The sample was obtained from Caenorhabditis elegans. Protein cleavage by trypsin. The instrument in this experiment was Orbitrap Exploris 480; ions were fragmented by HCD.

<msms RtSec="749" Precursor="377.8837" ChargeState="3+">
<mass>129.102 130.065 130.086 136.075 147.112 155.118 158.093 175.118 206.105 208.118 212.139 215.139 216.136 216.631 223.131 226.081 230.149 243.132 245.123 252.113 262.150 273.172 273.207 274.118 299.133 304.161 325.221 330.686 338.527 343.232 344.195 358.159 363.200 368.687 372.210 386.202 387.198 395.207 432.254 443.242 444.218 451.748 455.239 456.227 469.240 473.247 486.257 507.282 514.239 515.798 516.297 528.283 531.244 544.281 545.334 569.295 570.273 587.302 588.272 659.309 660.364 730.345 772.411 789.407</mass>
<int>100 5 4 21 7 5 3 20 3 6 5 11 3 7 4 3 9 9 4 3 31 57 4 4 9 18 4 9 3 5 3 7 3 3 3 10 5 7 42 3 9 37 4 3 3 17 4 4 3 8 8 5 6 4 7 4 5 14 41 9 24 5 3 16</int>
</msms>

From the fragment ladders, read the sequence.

Charge 3+ and m/z 377.8837 put the neutral mass of the precursor at 1130.629 Da.

The y series is read from the C-terminus and starts from water plus a proton (19.018):
y1 175.118: +156.100 = R
y2 304.161: +129.043 = E
y3 432.254: +128.093 = K
y4 545.334: +113.080 = L/I
y5 660.364: +115.030 = D
y6 789.407: +129.043 = E
Intact peptide (MH+) less the final y ion: 342.23 = a gap, not read here

b series read N-terminus first; origin at a proton (1.007):
b2 230.149: +229.142 = a gap that fits K + T (order open)
b3 343.232: +113.083 = L/I
b5 587.302: +244.070 = a gap that fits D + E, or M(+15.99) + P (order open)

Combined: <gap 229.142>LEDLKER. These steps give only the mass of each gap. I and L are not distinguished.

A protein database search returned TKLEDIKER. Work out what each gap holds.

- TK: calculated 229.143, observed 229.142
Its calculated mass is 1130.630 Da, and the precursor gives 1130.629.

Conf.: 99%
Interpreted peaks: 158.093 [y1-NH3+] | 175.118 [y1+] | 208.118 [y3-NH3++] | 212.139 [b2-H2O+] | 215.139 [internal LE-CO] | 216.631 [y3++] | 230.149 [b2+] | 243.132 [internal LE] | 273.172 [y4++] | 304.161 [y2+] | 325.221 [b3-H2O+] | 330.686 [y5++] | 343.232 [b3+] | 358.159 [internal LED] | 372.210 [precursor-NH3+++] | 386.202 [y6-H2O++] | 395.207 [y6++] | 432.254 [y3+] | 451.748 [y7++] | 486.257 [internal KLED] | 507.282 [y8-NH3++] | 515.798 [y8++] | 516.297 [y8++ iso1] | 545.334 [y4+] | 569.295 [b5-H2O+] | 570.273 [b5-NH3+] | 587.302 [b5+] | 660.364 [y5+] | 789.407 [y6+]